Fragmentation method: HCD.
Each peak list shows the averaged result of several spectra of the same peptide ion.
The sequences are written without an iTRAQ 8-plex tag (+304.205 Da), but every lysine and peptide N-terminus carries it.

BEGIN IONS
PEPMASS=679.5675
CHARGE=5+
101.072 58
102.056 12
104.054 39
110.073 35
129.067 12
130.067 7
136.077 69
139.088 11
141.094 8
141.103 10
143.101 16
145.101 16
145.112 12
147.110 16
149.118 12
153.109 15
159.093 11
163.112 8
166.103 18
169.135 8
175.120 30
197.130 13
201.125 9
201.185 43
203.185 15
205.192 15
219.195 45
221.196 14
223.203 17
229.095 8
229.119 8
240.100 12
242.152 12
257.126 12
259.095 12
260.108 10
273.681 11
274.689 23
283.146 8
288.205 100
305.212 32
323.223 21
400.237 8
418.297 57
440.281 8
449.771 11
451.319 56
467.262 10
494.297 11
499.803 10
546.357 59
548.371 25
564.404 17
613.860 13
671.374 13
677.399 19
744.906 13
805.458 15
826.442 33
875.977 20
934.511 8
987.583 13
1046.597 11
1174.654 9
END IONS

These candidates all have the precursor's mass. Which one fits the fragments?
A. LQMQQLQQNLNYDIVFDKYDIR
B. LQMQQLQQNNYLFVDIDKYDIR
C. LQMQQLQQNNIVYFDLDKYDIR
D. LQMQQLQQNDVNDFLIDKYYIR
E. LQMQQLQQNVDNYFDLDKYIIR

Answer: C
Matched fragment ions of the b and y series: 10 for A, 11 for B, 14 for C, 8 for D and 8 for E.

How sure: 99%
Peak identities:
immonium Q: 101.072
immonium M: 104.054
immonium Y: 136.077
y1: 175.120
y2: 288.205
cleaved tag: 305.212
b1: 418.297
y5^2: 499.803
b2: 546.357
y7^2: 613.860
y8^2: 671.374
b3: 677.399
y9^2: 744.906
b4: 805.458
y10^2: 826.442
y11^2: 875.977
b6: 1046.597
b7: 1174.654